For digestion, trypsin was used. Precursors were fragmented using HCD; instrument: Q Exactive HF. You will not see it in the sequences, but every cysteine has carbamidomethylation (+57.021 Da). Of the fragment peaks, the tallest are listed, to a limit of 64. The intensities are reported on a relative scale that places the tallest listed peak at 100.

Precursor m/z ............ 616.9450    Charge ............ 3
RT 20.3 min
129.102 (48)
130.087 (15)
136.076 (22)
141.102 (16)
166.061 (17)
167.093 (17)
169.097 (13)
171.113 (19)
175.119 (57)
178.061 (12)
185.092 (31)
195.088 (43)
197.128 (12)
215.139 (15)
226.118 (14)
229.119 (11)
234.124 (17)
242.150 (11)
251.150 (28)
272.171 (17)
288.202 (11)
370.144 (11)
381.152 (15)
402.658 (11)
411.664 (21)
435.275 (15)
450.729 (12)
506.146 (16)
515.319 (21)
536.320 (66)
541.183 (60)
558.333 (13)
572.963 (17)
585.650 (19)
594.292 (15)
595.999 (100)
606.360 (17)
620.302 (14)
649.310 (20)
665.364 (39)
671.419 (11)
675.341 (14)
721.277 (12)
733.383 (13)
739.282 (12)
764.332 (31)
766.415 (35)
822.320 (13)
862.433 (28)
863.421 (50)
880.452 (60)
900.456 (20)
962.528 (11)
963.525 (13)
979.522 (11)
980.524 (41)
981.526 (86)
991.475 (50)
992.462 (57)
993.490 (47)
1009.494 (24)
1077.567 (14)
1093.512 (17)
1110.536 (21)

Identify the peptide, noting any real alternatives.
{"GHGECPTTENTETFIR": "near certain"}

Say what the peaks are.
167.093 = a2; 175.119 = y1; 195.088 = b2; 288.202 = y2; 370.144 = b7++; 381.152 = b4; 411.664 = b8-H2O++; 435.275 = y3; 536.320 = y4; 541.183 = b5; 665.364 = y5; 721.277 = b7-H2O; 739.282 = b7; 766.415 = y6; 822.320 = b8-H2O; 862.433 = y7-H2O; 863.421 = y7-NH3; 880.452 = y7; 991.475 = y8-H2O; 992.462 = y8-NH3; 1009.494 = y8; 1093.512 = y9-NH3; 1110.536 = y9